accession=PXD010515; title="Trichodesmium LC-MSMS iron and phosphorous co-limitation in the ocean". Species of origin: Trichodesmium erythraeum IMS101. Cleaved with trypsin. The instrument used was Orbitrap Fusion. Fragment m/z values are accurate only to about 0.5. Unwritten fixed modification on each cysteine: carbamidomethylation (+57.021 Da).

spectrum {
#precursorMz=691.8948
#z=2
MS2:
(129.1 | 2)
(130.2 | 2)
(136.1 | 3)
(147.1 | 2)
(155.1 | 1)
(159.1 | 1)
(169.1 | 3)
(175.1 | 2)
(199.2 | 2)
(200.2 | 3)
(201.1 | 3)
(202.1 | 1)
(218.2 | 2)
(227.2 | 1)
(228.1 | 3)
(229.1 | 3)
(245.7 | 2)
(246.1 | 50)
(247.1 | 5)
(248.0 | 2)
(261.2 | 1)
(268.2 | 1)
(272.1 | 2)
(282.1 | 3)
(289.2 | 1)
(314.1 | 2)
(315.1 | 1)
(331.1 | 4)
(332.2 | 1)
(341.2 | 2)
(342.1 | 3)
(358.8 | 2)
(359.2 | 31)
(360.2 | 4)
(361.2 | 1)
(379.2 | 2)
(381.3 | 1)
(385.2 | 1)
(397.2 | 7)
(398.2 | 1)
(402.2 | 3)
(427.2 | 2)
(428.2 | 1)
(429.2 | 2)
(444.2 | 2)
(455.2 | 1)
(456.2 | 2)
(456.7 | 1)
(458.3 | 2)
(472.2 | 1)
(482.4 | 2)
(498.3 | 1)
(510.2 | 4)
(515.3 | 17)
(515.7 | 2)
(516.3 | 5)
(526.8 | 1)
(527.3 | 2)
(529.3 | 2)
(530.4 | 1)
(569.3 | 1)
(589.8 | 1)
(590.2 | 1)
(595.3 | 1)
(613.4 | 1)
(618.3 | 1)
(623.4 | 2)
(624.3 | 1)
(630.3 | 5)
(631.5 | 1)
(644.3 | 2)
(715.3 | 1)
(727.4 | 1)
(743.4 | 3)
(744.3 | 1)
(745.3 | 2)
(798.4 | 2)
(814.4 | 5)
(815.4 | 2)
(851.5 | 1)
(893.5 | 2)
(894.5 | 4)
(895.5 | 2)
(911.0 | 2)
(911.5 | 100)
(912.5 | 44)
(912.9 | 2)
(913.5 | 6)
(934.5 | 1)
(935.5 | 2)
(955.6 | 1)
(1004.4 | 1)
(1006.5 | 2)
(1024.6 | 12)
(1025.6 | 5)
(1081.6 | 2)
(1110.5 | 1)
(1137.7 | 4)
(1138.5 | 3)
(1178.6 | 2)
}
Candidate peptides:
1. MNIIPAIDILGGR [99%]
PTMs: none; Matched intensity: 70%; Source protein: 1-(5-phosphoribosyl)-5-[(5-phosphoribosylamino)methylideneamino] imidazole-4-carboxamide isomerase (hisA, Q10Y87); Taxon: Trichodesmium erythraeum; Measured neutral mass: 1381.775 Da; Residues the ladder does not order: M1-N2, L10-G12
Peak annotations: 175.1 = y1 +R, 402.2 = y4 +LGG, 515.3 = y5 +I, 630.3 = y6 +D, 743.4 = y7 +I, 814.4 = y8 +A, 911.5 = y9 +P, 456.2 = y9++, 1024.6 = y10 +I, 1137.7 = y11 +I, 246.1 = b2 +MN, 359.2 = b3 +I, 893.5 = y9-H2O, 894.5 = y9-NH3, 228.1 = b2-H2O, 342.1 = b3-NH3, 623.4 = b6-NH3, 218.2 = a2, 331.1 = a3, 360.2 = b3 iso1, 631.5 = y6 iso1, 744.3 = y7 iso1, 815.4 = y8 iso1, 895.5 = y9-NH3 iso1, 912.5 = y9 iso1, 1025.6 = y10 iso1, 1138.5 = y11 iso1